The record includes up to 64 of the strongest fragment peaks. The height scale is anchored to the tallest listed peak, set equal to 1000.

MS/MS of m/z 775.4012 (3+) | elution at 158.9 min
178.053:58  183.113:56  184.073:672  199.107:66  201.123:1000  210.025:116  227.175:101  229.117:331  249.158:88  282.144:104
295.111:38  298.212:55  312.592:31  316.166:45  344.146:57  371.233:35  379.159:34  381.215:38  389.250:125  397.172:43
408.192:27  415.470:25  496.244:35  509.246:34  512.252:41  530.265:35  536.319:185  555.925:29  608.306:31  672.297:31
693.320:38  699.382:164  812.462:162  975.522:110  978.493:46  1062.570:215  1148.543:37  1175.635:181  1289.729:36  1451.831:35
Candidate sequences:
1. DLDPTTVMYLLSYIYFK(cam)GK - 65%
2. DLDPTTVMYLLSYIYFKGK(cam) - 10%
Measured neutral mass: 2323.182 Da
Identified fragments, assuming the first:
| m/z | ion |
|---|---|
| 199.11 | int PT |
| 201.12 | a2 |
| 227.18 | int LL |
| 229.12 | b2 |
| 295.11 | int MY |
| 344.15 | b3 |
| 389.25 | y3 |
| 408.19 | int MYL |
| 530.27 | int PTTVM |
| 536.32 | y4 |
| 699.38 | y5 |
| 812.46 | y6 |
| 975.52 | y7 |
| 1062.57 | y8 |
| 1175.64 | y9 |

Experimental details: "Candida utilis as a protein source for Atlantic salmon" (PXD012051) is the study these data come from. The biological source of the sample is Salmo salar. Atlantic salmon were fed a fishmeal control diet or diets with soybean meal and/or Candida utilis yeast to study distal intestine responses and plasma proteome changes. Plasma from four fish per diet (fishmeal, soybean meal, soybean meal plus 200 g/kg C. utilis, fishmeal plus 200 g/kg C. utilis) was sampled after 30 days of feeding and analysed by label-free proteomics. Digestion of the proteins employed trypsin. Instrument of acquisition: Q Exactive.